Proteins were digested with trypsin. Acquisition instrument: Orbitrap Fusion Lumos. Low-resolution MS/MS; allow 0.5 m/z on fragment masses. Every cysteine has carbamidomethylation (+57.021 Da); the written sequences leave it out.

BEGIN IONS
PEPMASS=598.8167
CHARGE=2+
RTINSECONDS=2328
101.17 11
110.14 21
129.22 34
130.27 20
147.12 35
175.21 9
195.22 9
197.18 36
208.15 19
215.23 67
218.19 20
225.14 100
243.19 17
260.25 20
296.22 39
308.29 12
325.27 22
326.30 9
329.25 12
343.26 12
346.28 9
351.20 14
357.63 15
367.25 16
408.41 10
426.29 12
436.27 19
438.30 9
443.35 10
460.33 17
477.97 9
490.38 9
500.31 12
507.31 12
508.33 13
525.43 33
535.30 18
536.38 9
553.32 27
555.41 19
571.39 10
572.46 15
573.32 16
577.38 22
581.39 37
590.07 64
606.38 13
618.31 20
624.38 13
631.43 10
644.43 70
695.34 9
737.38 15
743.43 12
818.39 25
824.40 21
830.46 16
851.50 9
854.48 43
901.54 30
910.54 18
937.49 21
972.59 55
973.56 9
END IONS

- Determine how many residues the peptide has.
  Number of residues: 11.

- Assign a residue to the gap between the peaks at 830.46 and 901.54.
  Here the gap is 71.08, a match for alanine (A) with its residue mass of 71.04.

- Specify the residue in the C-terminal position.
  Residue: lysine (K).

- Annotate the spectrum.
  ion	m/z
H immonium	110.14
y1-18	129.22
y1	147.12
a2	197.18
b2	225.14
y2-17	243.19
y2	260.25
b3	296.22
b4	367.25
b5	438.30
y10^2+	555.41
p-18^2+	590.07
y5	631.43
b7	695.34
b8	824.40
y7	830.46
y8	901.54
b9	937.49
y9	972.59
y9 M+1	973.56

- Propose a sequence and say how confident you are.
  {"SHAAAQEEILK": "confident"}

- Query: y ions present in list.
  y1, y2, y5, y7, y8, y9 and y10.